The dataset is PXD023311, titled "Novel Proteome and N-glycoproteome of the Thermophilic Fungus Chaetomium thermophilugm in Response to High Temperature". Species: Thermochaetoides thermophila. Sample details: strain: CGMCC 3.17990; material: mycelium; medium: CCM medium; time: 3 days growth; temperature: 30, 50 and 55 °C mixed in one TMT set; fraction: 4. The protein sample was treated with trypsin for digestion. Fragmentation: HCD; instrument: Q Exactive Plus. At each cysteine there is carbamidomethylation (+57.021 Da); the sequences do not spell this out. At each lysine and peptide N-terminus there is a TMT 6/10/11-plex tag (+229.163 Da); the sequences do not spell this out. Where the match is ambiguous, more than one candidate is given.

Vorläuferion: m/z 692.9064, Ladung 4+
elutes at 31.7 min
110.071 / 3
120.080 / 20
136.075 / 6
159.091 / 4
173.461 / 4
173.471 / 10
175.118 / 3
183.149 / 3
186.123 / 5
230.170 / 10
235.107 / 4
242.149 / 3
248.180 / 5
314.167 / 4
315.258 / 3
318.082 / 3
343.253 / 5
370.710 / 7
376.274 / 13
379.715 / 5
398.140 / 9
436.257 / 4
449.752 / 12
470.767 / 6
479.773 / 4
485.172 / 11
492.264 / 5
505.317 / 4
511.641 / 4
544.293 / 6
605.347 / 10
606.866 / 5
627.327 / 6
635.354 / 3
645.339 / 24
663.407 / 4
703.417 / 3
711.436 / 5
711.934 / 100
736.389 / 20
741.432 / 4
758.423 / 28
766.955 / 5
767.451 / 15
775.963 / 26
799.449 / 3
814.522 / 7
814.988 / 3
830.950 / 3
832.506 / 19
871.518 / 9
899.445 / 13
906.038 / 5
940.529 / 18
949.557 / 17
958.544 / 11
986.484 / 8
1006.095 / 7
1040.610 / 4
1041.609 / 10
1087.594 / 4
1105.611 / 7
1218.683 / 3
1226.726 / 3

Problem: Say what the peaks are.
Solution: 711.934 y10^2+ | 758.423 b5 | 775.963 y11^2+ | 645.339 b4 | 120.080 imm F | 832.506 y12^2+ | 940.529 b7-18 | 949.557 y14^2+ | 767.451 y11-17^2+ | 376.274 y1 | 958.544 b7 | 230.170 cleaved tag | 1006.095 y15^2+ | 1105.611 b8 | 814.522 y5 | 544.293 b3 | 627.327 b4-18 | 606.866 y8^2+ | 906.038 y13^2+ | 766.955 y11-18^2+ | 505.317 y2 | 663.407 y9^2+ | 235.107 internal-SF | 1087.594 b8-18 | 703.417 y10-17^2+ | 1218.683 b9 | 242.149 internal-LQ

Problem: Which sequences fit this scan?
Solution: EGQTIISFLQPIQNRPLVEK (99%)

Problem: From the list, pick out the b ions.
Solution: b3, b4, b5, b7, b8 and b9.

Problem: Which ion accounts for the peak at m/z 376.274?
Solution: For m/z 376.274, the assignment is y1: the last residue (K), charge 1+.

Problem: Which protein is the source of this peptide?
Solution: NAD(P) transhydrogenase, mitochondrial (CTHT_0027680, G0S774, Chaetomium thermophilum), residues 200 to 219.